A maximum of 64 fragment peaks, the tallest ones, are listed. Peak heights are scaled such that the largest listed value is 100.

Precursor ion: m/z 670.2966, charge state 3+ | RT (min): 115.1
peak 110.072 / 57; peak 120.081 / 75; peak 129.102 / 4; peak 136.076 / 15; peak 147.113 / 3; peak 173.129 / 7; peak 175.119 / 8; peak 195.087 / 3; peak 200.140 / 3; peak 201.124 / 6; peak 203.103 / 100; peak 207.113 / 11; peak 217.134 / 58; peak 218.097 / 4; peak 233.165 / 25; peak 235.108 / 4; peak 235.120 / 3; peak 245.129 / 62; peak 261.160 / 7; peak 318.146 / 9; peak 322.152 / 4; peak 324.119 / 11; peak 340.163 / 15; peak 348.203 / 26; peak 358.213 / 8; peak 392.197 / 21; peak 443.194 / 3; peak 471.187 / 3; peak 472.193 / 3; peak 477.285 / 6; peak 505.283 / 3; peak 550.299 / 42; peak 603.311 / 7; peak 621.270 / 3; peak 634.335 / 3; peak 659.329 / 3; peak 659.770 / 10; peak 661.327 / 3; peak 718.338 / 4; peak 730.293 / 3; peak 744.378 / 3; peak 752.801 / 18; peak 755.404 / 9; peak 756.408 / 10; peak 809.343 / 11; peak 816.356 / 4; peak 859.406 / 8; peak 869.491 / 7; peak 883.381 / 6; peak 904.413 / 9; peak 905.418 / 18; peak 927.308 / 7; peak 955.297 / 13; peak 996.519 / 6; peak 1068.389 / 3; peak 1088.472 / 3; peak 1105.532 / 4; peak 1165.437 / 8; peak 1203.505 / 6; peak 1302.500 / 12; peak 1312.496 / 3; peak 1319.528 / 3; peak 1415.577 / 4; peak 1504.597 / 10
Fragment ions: 203.103 y(2); 120.081 imm(F); 245.129 b(2); 217.134 a(2); 110.072 imm(H); 550.299 y(5); 348.203 int. HPL; 233.165 int. FI-CO; 392.197 b(3); 752.801 y(14)^2; 340.163 y(3); 809.343 y(15)^2; 1504.597 y(14); 659.770 y(12)^2; 358.213 int. PFI; 859.406 y(8); 261.160 int. FI; 1203.505 y(11); 477.285 a(4); 322.152 y(3)-H2O; 505.283 b(4); 730.293 b(13)^2; 621.270 y(17)^3; 1088.472 y(10); 235.120 int. HP; 744.378 y(7); 195.087 int. GH
Ranked matches:
* FPFIGEDDNDDGHPLHPS (near certain)
Formula: C89H121N23O31
Theoretical neutral mass: 2007.8599 Da
Precursor error: +4.0 ppm
Backbone bonds with an ion: 12 of 17
Protein match: Proline-rich protein 27 (PRR27, Q6MZM9)
Residues: 20-37
Protein's organism: Homo sapiens
Order not fixed by the main ion series: G5-E6, N9-D10, G12-H13, P14-L15, P17-S18

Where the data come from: organism=Homo sapiens. Conditions of this sample: material: stimulated saliva; extract: LysC and trypsin digest; method: nano-LC C18 reversed phase, Q Exactive HF, top12 DDA HCD. Fragmentation used: HCD.